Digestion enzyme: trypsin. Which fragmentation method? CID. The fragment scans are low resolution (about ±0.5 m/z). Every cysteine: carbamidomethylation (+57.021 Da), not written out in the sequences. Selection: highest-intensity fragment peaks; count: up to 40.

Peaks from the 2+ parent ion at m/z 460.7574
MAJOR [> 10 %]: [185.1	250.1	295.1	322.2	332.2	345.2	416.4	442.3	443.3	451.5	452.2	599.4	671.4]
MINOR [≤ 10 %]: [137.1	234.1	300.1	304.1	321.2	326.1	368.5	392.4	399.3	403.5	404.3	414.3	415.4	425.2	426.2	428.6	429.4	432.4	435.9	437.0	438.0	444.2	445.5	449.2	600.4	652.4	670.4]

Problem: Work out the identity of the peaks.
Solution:
185.1 y1
322.2 y2
671.4 y5
404.3 y6^2+
250.1 b2
321.2 b3
599.4 b5
451.5 p-18^2+

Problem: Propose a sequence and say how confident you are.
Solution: LK[+8.0142]AYDHR[+10.0083]
Match confidence: 99%

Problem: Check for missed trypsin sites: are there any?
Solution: None present.

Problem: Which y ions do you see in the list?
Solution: y1, y2, y5 and y6.

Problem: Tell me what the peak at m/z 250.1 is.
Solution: At m/z 250.1 the ion is b2, which denotes the first 2 residues (LK), charge 1+.

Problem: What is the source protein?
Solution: Small ribosomal subunit protein uS10 (rpsJ, A6QJ93), residues 10 to 16.